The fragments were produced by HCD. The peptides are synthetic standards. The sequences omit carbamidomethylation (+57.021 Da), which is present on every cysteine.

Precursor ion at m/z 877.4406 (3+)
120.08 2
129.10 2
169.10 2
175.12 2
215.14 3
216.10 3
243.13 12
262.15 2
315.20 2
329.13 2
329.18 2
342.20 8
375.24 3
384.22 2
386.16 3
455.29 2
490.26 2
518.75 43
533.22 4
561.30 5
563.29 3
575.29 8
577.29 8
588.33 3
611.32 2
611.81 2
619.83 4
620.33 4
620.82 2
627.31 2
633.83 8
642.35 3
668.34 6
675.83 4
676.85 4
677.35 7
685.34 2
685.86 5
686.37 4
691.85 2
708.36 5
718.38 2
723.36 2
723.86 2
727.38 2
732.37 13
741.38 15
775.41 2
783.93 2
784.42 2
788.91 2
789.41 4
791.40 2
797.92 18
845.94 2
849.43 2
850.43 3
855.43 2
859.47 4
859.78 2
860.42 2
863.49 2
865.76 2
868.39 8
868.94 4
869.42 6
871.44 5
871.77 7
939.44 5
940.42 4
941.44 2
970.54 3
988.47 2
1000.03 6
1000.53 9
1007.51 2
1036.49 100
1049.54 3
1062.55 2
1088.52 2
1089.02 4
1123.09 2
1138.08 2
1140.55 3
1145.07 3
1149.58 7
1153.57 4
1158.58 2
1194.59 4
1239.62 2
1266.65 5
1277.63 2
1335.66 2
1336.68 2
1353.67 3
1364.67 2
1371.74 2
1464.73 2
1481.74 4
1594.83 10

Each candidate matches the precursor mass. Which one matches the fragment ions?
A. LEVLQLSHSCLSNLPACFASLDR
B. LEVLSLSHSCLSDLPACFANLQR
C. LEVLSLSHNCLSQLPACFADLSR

Pick C, LEVLSLSHNCLSQLPACFADLSR. The b and y ions that match come to 22 for A, 10 for B and 31 for C.

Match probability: 99%
Fragment ions:
m/z 120.08: Imm-F
m/z 169.10: int. PA
m/z 175.12: y1
m/z 215.14: a2
m/z 216.10: int. SQ
m/z 243.13: b2
m/z 262.15: y2
m/z 329.13: int. PAC
m/z 329.18: int. LSQ
m/z 342.20: b3
m/z 375.24: y3
m/z 455.29: b4
m/z 490.26: y4
m/z 518.75: y9^2+
m/z 561.30: y5
m/z 575.29: y10^2+
m/z 577.29: b10^2+
m/z 633.83: b11^2+
m/z 668.34: b12-H2O^2+
m/z 677.35: b12^2+
m/z 708.36: y6
m/z 732.37: b13-H2O^2+
m/z 741.38: b13^2+
m/z 788.91: b14-H2O^2+
m/z 789.41: b14-NH3^2+
m/z 797.92: b14^2+
m/z 868.39: y7
m/z 871.44: prec-H2O^3+
m/z 871.77: prec-NH3^3+
m/z 939.44: y8
m/z 988.47: y17^2+
m/z 1036.49: y9
m/z 1088.52: y19^2+
m/z 1089.02: y19^2+ iso1
m/z 1145.07: y20^2+
m/z 1149.58: y10
m/z 1153.57: b10
m/z 1194.59: y21^2+
m/z 1266.65: b11
m/z 1277.63: y11
m/z 1335.66: b12-H2O
m/z 1353.67: b12
m/z 1364.67: y12
m/z 1464.73: b13-NH3
m/z 1481.74: b13
m/z 1594.83: b14